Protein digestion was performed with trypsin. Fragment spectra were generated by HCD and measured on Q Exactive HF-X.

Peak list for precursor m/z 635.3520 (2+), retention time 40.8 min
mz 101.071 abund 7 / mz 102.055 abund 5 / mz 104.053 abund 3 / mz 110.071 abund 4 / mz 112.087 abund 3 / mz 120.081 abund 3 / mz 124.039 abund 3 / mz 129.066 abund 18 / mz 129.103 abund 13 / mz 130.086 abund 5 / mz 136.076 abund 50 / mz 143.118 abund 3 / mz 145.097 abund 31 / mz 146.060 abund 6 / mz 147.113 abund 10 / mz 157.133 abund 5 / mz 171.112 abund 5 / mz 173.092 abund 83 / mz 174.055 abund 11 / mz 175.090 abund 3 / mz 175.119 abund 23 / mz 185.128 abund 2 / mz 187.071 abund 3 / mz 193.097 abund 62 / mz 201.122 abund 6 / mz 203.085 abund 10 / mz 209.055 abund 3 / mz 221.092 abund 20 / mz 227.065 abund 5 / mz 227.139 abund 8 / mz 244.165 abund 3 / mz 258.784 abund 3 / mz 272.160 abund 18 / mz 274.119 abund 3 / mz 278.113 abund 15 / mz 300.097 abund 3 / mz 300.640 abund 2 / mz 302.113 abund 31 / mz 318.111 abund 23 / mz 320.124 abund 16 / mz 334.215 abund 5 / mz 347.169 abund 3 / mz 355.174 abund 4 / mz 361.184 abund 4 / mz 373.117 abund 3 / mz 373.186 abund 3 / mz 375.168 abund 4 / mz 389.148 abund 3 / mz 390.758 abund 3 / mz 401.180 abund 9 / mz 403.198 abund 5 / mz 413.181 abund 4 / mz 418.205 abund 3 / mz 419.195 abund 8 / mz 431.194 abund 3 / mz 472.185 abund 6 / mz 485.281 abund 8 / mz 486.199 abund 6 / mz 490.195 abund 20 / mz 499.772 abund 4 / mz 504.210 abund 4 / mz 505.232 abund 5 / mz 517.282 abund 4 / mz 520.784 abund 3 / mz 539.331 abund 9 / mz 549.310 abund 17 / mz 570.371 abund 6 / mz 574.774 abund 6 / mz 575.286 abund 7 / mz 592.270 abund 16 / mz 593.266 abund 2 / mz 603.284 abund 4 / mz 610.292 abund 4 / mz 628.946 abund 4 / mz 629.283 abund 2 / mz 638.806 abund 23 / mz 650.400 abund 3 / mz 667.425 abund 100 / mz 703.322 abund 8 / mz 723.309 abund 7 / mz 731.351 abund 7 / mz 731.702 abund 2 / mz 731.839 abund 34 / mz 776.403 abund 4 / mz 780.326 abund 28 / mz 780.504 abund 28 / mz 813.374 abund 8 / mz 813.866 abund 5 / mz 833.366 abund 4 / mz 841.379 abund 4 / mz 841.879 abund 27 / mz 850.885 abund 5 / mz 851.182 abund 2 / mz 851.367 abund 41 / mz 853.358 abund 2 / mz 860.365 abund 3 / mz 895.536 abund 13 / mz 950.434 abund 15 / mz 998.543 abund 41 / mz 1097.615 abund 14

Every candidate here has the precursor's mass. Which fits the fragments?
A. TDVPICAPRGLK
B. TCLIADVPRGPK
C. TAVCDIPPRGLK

C, i.e. TAVCDIPPRGLK. Matched ions (b and y): 2 for A, 2 for B and 16 for C.

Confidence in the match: 0.99
Peaks accounted for: y1+ 147.113, y5+ 570.371, y6+ 667.425, y6++ 334.215, y7+ 780.504, y7++ 390.758, y8+ 895.536, y9+ 998.543, y9++ 499.772, y10+ 1097.615, y10++ 549.310, b2+ 173.092, b3+ 272.160, b4+ 375.168, b5+ 490.195, b6+ 603.284, y1-H2O+ 129.103, y1-NH3+ 130.086, y6-NH3+ 650.400, b5-H2O+ 472.185, a2+ 145.097, a3+ 244.165, a6+ 575.286, internal-AVC 274.119, internal-VCD 318.111, internal-AVCD 389.148, internal-VCDI 431.194, imm. R-NH3 112.087